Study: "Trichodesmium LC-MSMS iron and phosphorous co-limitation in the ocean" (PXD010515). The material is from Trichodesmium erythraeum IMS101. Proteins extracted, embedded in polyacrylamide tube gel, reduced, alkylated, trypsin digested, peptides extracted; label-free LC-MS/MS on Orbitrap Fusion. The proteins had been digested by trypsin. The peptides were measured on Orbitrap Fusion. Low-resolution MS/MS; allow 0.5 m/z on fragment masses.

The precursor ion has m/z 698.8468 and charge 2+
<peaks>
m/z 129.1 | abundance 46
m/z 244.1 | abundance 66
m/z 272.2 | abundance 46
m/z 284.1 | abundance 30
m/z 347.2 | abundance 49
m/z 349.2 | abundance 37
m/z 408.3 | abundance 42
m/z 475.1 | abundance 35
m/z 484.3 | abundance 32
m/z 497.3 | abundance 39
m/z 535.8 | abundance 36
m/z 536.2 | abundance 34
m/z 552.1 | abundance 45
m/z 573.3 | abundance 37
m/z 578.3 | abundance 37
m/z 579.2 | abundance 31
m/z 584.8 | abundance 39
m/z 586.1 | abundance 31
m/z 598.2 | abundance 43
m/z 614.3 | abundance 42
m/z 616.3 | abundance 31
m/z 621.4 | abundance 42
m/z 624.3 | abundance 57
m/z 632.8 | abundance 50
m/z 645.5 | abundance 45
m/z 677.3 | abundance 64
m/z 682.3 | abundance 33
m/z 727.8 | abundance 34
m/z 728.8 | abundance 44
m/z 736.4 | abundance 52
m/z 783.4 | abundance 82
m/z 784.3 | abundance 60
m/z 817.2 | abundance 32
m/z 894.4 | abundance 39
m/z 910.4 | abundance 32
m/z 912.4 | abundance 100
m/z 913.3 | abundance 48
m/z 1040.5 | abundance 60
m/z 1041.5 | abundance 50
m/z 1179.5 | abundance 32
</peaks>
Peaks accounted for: y5 682.3, y6 +T 783.4, y7 +E 912.4, y8 +K 1040.5, b2 +DQ 244.1, b5 +LKE 614.3, y7 iso1 913.3, y8 iso1 1041.5
Likeliest peptide: DQLKETWTGYR
Confidence in the match: very high
PTMs: none | Monoisotopic mass: 1395.6783 Da | Precursor error: +0.5 ppm | Matched intensity: 27% | Backbone bonds with an ion: 5 of 10 | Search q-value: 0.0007 | Protein match: Xaa-Pro aminopeptidase (Tery_4599, Q10VZ9) | Protein's organism: Trichodesmium erythraeum | Observed mass: 1395.679 Da | Stretches of unproven order: D1-Q2, W7-R11